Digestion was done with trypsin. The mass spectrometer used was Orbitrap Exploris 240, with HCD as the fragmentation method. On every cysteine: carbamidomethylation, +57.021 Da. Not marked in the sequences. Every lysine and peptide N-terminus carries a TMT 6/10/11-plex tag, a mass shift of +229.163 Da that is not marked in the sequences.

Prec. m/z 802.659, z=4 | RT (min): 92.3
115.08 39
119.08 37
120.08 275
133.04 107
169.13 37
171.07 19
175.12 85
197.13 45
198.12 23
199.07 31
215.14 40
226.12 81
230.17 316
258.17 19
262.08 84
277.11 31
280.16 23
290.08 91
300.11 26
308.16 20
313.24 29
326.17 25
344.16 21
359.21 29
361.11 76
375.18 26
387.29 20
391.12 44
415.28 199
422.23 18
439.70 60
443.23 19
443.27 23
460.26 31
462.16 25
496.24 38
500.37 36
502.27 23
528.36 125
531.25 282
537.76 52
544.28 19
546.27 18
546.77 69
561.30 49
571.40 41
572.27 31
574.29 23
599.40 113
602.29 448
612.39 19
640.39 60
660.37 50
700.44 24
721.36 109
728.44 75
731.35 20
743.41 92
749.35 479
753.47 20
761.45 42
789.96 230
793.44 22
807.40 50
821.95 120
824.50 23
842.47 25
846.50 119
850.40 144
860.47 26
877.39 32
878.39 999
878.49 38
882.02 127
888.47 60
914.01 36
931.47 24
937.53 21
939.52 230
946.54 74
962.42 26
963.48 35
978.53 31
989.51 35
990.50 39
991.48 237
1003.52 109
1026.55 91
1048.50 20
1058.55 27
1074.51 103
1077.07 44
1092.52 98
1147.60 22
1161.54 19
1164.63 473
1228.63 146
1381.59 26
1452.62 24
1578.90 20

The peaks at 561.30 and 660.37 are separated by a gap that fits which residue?
The spacing comes out at 99.07. That corresponds to valine (V), residue mass 99.07.

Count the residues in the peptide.
A total of 24 residues.

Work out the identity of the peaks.
- 175.12: y1 +R
- 460.26: y3 +WV
- 561.30: y4 +T
- 660.37: y5 +V
- 807.40: y6 +M(+15.99)
- 1003.52: y8 +PV
- 502.27: y8(2+)
- 1228.63: y10 +PQ
- 793.44: y11(2+) +K
- 821.95: y12(2+) +G
- 878.49: y13(2+) +I
- 914.01: y14(2+) +A
- 978.53: y15(2+) +E
- 1058.55: y16(2+) +C
- 931.47: y22(3+)
- 359.21: b1 +E
- 531.25: b3 +GD
- 602.29: b4 +A
- 749.35: b5 +F
- 878.39: b6 +E
- 991.48: b7 +L
- 1092.52: b8 +T
- 1381.59: b10 +CE
- 1452.62: b11 +A
- 990.50: b14(2+) +IGK
- 443.23: y3-NH3
- 544.28: y4-NH3
- 743.41: y6-CH4SO
- 842.47: y7-CH4SO
- 888.47: y7-H2O
- 939.52: y8-CH4SO
- 1164.63: y10-CH4SO
- 761.45: y11-CH4SO(2+)
- 1578.90: y12-CH4SO
- 789.96: y12-CH4SO(2+)
- 846.50: y13-CH4SO(2+)
- 882.02: y14-CH4SO(2+)
- 946.54: y15-CH4SO(2+)
- 1026.55: y16-CH4SO(2+)
- 1074.51: b8-H2O
- 574.29: a4
- 721.36: a5
- 850.40: a6
- 963.48: a7
- 169.13: internal PV-CO
- 197.13: internal PV
- 198.12: internal PQ-CO
- 215.14: internal LT
- 226.12: internal PQ
- 262.08: internal TC
- 277.11: internal FE
- 290.08: internal CE
- 344.16: internal PVM(+15.99)
- 361.11: internal CEA
- 387.29: internal GK-CO
- 391.12: internal TCE
- 415.28: internal GK
- 422.23: internal PQPV
- 462.16: internal TCEA
- 528.36: internal IGK
- 599.40: internal AIGK
- 640.39: internal GKPQ
- 120.08: Imm-F
- 133.04: Imm-C(cam)
- 230.17: tag ion

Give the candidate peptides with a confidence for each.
{"EGDAFELTCEAIGKPQPVM(+15.99)VTWVR": "confident, 99%"}

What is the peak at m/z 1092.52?
The signal at m/z 1092.52 is annotated b8: the first 8 residues (EGDAFELT), charge 1+.

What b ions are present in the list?
b1, b3, b4, b5, b6, b7, b8, b10, b11 and b14.

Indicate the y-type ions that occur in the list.
y1, y3, y4, y5, y6, y8, y10, y11, y12, y13, y14, y15, y16 and y22.

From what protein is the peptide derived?
Cell adhesion molecule 1 (Cadm1, Q8R5M8), residues 262 to 285.